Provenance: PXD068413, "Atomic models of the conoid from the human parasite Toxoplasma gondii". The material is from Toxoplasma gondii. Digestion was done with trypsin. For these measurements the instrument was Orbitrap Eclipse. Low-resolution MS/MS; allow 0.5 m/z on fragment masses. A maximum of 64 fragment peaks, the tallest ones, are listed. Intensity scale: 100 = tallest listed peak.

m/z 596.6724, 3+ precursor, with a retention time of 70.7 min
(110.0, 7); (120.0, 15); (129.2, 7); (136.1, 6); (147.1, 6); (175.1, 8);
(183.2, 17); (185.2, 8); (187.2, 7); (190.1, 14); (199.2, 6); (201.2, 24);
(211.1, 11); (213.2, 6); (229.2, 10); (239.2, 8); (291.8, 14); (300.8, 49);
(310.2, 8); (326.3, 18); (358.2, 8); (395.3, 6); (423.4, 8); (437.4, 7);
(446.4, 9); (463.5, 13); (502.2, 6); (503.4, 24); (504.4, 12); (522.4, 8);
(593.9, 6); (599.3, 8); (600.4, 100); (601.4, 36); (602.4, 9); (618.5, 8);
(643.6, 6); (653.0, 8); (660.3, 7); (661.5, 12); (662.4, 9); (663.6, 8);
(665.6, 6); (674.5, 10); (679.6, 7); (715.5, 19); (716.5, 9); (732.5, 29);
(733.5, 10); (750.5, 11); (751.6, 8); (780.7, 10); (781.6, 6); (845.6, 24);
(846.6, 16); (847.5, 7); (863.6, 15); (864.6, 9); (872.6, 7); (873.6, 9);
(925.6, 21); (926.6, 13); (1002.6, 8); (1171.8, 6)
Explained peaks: y1 = 175.1, y4 = 446.4, y5 = 503.4, y6 = 600.4, y6++ = 300.8, y7 = 715.5, y7++ = 358.2, y9 = 925.6, y9++ = 463.5, y13++ = 674.5, y15++ = 780.7, b2 = 229.2, b6 = 679.6, b7 = 750.5, b8 = 863.6, b12++ = 643.6, y13-H2O++ = 665.6, b2-H2O = 211.1, b6-H2O = 661.5, b7-H2O = 732.5, b8-H2O = 845.6, a2 = 201.2, b4-H2O or b8-H2O++ = 423.4, y6 13C = 601.4, y7 13C = 716.5, b7-H2O 13C = 733.5, b8-H2O 13C = 846.6, b8 13C = 864.6, y9 13C = 926.6
Candidate: EVLVTHALPLDPGTGLR
Estimated confidence: 0.99
Modifications: none; Calculated mass: 1786.9941 Da; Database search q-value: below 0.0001; Precursor neutral mass: 1786.995 Da